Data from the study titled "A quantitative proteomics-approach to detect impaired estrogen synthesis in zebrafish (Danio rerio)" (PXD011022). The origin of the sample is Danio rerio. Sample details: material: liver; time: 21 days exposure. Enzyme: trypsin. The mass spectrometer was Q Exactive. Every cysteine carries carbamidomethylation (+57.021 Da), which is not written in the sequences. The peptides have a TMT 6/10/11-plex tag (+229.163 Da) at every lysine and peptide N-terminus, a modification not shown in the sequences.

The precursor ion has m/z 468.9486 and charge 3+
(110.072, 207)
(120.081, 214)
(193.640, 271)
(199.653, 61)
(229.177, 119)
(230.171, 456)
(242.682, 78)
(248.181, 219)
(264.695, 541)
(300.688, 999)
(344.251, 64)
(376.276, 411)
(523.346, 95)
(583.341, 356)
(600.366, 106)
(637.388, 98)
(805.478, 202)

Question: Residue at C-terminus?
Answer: Lysine, written K.

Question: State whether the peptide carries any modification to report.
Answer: No modification to report.

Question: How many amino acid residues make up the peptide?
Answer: 8 residues in total.

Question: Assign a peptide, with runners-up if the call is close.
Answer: RVDPANFK
Certainty: 99%

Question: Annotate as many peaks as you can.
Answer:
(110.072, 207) none
(120.081, 214) imm(F)
(193.640, 271) b1^2
(199.653, 61) none
(229.177, 119) none
(230.171, 456) intact tag
(242.682, 78) none
(248.181, 219) none
(264.695, 541) none
(300.688, 999) b3^2
(344.251, 64) none
(376.276, 411) y1
(523.346, 95) y2
(583.341, 356) b3-17
(600.366, 106) b3
(637.388, 98) y3
(805.478, 202) y5

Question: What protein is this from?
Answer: Hemoglobin subunit alpha (hbaa1, Q90487), residues 94 to 101 (shared; other genes: 4).

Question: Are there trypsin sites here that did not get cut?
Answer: It contains 1, located after R1.

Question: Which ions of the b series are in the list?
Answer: b1 and b3.

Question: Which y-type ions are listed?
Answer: y1, y2, y3 and y5.